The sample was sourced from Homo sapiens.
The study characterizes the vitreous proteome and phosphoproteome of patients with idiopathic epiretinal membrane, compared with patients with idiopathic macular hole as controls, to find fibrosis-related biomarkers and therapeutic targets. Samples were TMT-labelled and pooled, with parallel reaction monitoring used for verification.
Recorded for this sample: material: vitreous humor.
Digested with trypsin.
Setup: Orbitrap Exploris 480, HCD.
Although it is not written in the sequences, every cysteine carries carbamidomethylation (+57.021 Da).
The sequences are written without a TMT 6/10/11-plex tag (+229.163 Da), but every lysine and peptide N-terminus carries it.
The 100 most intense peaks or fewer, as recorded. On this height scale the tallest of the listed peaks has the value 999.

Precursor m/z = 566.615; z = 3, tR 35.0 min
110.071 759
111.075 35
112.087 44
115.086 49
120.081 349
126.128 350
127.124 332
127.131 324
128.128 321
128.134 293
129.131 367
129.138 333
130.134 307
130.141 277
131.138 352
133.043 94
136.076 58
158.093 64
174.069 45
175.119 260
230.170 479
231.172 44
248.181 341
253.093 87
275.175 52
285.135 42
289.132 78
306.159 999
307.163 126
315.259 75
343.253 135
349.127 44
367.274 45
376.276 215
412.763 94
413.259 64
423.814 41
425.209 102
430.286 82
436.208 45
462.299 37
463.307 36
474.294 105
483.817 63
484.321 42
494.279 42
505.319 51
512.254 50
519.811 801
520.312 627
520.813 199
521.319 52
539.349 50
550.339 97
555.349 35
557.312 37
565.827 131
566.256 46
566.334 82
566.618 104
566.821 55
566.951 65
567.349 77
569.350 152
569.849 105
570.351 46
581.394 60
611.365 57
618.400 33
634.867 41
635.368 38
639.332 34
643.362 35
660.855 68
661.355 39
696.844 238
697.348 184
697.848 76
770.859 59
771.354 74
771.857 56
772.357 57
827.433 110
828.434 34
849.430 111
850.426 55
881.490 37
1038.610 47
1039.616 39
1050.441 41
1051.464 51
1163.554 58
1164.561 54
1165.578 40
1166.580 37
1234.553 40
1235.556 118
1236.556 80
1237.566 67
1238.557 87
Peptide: IMHTDAMIIDMR + a sodium ion in place of a proton (+21.982 Da) (site open)
Confidence: 0.90
From protein: Retinol-binding protein 3 (RBP3, P10745) | Position in protein: 1071-1082 | Protein's organism: Homo sapiens
Matched peaks:
m/z 306.159: y2
m/z 110.071: Imm-H
m/z 230.170: whole tag
m/z 129.131: reporter ion
m/z 131.138: reporter ion
m/z 126.128: reporter ion
m/z 129.138: reporter ion
m/z 127.124: reporter ion
m/z 127.131: reporter ion
m/z 128.128: reporter ion
m/z 130.134: reporter ion
m/z 128.134: reporter ion
m/z 130.141: reporter ion
m/z 175.119: y1
m/z 696.844: b10 2+
m/z 697.348: b10 2+ 13C
m/z 343.253: b1
m/z 307.163: y2 13C
m/z 849.430: y7
m/z 474.294: b2
m/z 566.618: precursor 3+
m/z 425.209: b5 2+
m/z 289.132: y2-NH3
m/z 697.848: b10 2+ 13C2
m/z 315.259: a1
m/z 566.951: precursor 3+ 13C
m/z 158.093: y1-NH3
m/z 850.426: y7 13C
m/z 112.087: Imm-R-NH3
m/z 231.172: whole tag 13C
m/z 111.075: Imm-H 13C
m/z 639.332: b9 2+